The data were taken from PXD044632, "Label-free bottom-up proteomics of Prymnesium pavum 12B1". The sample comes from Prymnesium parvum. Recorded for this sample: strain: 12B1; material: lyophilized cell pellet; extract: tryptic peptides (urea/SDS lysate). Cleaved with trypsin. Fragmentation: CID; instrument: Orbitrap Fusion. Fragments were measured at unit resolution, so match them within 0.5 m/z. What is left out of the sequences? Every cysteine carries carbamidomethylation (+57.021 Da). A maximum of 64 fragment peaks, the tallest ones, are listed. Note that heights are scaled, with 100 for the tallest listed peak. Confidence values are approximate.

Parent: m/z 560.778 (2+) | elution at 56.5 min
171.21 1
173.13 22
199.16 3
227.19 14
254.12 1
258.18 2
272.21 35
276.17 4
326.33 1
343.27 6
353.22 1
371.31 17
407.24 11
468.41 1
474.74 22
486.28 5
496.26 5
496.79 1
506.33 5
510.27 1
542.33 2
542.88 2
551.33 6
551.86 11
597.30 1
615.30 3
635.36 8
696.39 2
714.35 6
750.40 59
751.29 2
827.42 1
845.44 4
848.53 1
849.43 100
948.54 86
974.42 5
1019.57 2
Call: TAVVDEVMEK (0.99)
Calculated mass: 1119.5482 Da
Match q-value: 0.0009
Protein: Uncharacterized protein (AB1Y20_021241, A0AB34JKY8)
Location: 37-46
Taxon: Prymnesium parvum
Observed mass: 1119.541 Da
Specificity: one end was not made by the enzyme
Explained peaks: 173.13 -> b_2, 272.21 -> b_3, 276.17 -> y_2, 343.27 -> a_4, 353.22 -> b_4-H2O, 371.31 -> b_4, 407.24 -> y_3, 474.74 -> y_8²⁺, 486.28 -> b_5, 506.33 -> y_4, 551.86 -> parent-H2O²⁺, 597.30 -> b_6-H2O, 615.30 -> b_6, 635.36 -> y_5, 696.39 -> b_7-H2O, 714.35 -> b_7, 750.40 -> y_6, 751.29 -> y_6 iso1, 827.42 -> b_8-H2O, 845.44 -> b_8, 849.43 -> y_7, 948.54 -> y_8, 974.42 -> b_9